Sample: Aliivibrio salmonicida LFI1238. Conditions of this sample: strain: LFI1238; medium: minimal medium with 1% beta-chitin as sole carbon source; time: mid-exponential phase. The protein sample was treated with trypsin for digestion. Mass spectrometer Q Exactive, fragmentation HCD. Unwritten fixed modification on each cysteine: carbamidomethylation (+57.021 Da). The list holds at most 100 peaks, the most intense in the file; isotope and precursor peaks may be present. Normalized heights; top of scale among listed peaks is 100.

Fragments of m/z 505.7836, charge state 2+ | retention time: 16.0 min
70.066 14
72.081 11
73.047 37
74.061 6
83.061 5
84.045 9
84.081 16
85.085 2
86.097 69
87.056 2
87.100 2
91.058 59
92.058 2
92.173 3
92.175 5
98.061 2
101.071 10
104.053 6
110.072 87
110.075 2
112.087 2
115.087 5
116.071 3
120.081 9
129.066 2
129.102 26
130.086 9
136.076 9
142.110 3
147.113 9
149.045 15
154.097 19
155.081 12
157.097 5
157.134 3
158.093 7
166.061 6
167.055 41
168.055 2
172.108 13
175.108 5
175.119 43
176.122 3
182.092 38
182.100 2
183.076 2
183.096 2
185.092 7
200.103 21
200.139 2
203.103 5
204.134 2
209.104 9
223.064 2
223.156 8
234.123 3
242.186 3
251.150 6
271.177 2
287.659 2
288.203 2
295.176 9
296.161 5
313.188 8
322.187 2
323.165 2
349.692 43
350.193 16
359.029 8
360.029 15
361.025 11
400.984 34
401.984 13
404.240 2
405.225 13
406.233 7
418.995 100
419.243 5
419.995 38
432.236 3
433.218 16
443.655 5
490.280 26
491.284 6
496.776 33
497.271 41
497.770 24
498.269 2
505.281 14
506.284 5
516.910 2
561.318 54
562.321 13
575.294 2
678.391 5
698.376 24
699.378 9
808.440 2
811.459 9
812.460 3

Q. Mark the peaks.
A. 84.05 (Q-NH3 immonium), 86.10 (L/I immonium), 87.10 (L/I immonium isotope), 101.07 (a1), 104.05 (M immonium), 110.07 (H immonium), 112.09 (R-NH3 immonium), 158.09 (y1-NH3), 172.11 (a2), 175.12 (y1), 176.12 (y1 isotope), 182.09 (b2-H2O), 183.08 (b2-NH3), 183.10 (b2-H2O isotope), 200.10 (b2), 209.10 (internal HA), 223.16 (internal LH-CO), 251.15 (internal LH), 271.18 (y2-NH3), 287.66 (b6-H2O++), 288.20 (y2), 295.18 (b3-H2O), 296.16 (b3-NH3), 313.19 (b3), 322.19 (internal ALH), 349.69 (y6++), 350.19 (y6++ isotope), 419.24 (y3), 432.24 (b4-H2O), 433.22 (b4-NH3), 490.28 (y4), 491.28 (y4 isotope), 496.78 (parent-H2O++), 497.27 (parent-NH3++), 497.77 (parent-NH3++ isotope), 498.27 (parent-NH3++ 2nd isotope), 561.32 (y5), 562.32 (y5 isotope), 575.29 (b6-NH3), 698.38 (y6), 699.38 (y6 isotope), 811.46 (y7), 812.46 (y7 isotope)

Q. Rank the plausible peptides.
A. QALHAAMLR
Probability: 0.99

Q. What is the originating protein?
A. Pseudouridine synthase (rluD, B6EGD4), residues 277 to 285.

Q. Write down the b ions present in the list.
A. b2 and b3.

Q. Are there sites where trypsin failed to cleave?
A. None were missed.

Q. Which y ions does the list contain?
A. y1, y2, y3, y4, y5, y6 and y7.